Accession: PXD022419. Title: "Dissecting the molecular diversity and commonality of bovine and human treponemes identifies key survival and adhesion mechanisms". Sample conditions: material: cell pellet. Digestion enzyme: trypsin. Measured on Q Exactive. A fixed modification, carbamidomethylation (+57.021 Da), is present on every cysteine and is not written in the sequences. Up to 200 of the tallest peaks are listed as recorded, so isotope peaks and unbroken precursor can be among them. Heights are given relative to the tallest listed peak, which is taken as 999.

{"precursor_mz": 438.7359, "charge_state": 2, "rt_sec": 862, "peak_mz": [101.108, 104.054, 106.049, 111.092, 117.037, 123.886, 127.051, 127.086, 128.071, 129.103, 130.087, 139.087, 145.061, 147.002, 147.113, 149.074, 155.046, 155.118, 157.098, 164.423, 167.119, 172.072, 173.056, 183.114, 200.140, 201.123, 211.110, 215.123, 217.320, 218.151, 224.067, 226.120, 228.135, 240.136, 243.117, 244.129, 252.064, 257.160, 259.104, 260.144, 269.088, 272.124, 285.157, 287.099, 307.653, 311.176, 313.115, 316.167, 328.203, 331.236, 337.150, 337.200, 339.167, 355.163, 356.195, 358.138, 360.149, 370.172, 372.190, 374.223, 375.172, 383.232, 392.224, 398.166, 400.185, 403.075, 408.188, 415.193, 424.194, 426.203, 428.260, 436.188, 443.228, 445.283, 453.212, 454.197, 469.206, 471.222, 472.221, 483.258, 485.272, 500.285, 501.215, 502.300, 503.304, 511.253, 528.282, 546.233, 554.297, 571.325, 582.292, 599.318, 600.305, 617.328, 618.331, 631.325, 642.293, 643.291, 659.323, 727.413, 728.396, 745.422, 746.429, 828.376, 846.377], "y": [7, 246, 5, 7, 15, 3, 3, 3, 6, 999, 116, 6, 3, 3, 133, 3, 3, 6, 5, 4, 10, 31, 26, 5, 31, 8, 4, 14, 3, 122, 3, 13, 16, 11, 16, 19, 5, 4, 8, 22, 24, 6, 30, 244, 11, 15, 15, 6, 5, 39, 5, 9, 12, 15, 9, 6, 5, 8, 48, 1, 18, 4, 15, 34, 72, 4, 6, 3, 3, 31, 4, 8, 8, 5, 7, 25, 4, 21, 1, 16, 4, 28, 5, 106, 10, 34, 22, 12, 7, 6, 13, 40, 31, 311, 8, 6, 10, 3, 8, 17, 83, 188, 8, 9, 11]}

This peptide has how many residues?
Length: 8 residues.

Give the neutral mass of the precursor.
M = (m/z − 1.00728) × 2 = 875.457 Da.

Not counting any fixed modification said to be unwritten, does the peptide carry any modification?
Negative.

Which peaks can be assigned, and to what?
{"147.113": "y1", "218.151": "y2", "331.236": "y3", "445.283": "y4", "502.300": "y5", "617.328": "y6", "745.422": "y7", "260.144": "b2", "375.172": "b3", "546.233": "b5", "659.323": "b6", "129.103": "y1-H2O", "130.087": "y1-NH3", "200.140": "y2-H2O", "201.123": "y2-NH3", "485.272": "y5-NH3", "599.318": "y6-H2O", "600.305": "y6-NH3", "727.413": "y7-H2O", "728.396": "y7-NH3", "243.117": "b2-NH3", "642.293": "b6-NH3", "631.325": "a6", "145.061": "DG-CO internal", "172.072": "GN internal", "173.056": "DG internal", "228.135": "NL internal", "244.129": "KD internal", "285.157": "GNL internal", "287.099": "DGN internal", "356.195": "GNLA internal", "400.185": "DGNL internal", "415.193": "KDGN internal", "101.108": "immonium K", "104.054": "immonium M", "503.304": "y5 isotope", "618.331": "y6 isotope", "643.291": "b6-NH3 isotope", "746.429": "y7 isotope"}

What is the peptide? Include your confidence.
MKDGNLAK
Confidence in the match: secure, 99%

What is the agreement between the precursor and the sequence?
The theoretical value, m/z 438.7340, yields a relative error of +4.3 ppm.

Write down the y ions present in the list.
y1, y2, y3, y4, y5, y6 and y7.

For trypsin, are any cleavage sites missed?
1, namely after K2.

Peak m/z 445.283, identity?
Ion y4 is the peak at m/z 445.283: the last 4 residues (NLAK), charge 1+.